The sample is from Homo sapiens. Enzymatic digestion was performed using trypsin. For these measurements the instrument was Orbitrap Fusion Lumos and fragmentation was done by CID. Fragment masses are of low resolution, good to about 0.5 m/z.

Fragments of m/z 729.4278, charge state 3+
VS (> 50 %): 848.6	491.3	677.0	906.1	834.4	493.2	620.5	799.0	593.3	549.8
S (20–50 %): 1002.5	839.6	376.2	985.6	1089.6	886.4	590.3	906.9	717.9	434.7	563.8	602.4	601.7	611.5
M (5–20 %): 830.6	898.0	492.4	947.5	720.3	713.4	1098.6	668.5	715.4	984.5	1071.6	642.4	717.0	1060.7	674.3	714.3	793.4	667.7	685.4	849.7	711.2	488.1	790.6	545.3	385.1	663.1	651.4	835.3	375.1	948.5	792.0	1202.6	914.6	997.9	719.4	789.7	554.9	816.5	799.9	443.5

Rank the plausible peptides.
TK(tmt)TENPLILIDEVDK(tmt), firm, 99%

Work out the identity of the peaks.
y1 at 376.2, y2 at 491.3, y3 at 590.3, y4 at 719.4, y5 at 834.4, y6 at 947.5, y7 at 1060.7, b8 2+ at 563.8, b9 2+ at 620.5, b10 2+ at 677.0, b12 2+ at 799.0, b13 2+ at 848.6, b14 2+ at 906.1, b8-H2O 2+ at 554.9, b9-H2O 2+ at 611.5, b13-H2O 2+ at 839.6, y2 iso1 at 492.4, y5 iso1 at 835.3, y6 iso1 at 948.5

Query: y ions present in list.
y1, y2, y3, y4, y5, y6 and y7.

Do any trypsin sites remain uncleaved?
1 altogether: after K2.

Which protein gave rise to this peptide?
Lon protease homolog, mitochondrial (LONP1, P36776), residues 580 to 594.